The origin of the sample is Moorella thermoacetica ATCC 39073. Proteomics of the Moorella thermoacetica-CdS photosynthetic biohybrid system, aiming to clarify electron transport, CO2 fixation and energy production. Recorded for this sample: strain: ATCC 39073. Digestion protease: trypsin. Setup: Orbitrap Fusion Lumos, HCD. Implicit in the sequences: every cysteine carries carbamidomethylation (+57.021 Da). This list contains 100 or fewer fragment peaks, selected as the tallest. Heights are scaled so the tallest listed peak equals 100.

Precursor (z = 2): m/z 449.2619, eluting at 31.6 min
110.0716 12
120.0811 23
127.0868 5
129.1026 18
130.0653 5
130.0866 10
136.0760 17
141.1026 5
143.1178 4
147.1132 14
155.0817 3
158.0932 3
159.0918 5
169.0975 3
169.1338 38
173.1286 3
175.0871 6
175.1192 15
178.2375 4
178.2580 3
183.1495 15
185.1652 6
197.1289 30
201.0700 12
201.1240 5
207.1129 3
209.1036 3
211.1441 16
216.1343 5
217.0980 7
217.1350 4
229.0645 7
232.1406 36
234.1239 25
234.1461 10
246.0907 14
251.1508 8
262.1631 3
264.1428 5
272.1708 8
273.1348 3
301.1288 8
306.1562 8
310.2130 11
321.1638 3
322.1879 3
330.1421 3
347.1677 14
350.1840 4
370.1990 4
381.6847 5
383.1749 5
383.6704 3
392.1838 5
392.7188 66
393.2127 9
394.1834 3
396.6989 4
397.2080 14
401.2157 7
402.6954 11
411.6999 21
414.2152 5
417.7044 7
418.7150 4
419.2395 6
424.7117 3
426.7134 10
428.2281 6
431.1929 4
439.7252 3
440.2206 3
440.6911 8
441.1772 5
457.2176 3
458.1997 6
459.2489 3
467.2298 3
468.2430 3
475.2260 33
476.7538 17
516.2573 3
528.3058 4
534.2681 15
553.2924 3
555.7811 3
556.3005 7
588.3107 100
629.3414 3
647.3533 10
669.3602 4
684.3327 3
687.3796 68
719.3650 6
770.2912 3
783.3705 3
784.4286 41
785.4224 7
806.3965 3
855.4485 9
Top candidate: LPVIQDGR, 50%; else LPVLQDGR, 50%
Observed mass: 896.509 Da
Assignments (top candidate): 588.31 = y5; 687.38 = y6; 392.72 = y7++; 784.43 = y7; 169.13 = PV-CO internal; 232.14 = y2; 475.23 = y4; 197.13 = PV internal; 211.14 = b2; 175.12 = y1; 183.15 = a2; 347.17 = y3; 310.21 = b3; 458.20 = y4-NH3; 158.09 = y1-NH3; 457.22 = y4-H2O; 330.14 = y3-NH3
Likely interfering peptide: MNFPAHLHYSK [z=3] - 147.11 = y1; 234.15 = y2; 246.09 = b2; 397.21 = y3; 534.27 = y4; 647.35 = y5; 855.45 = y7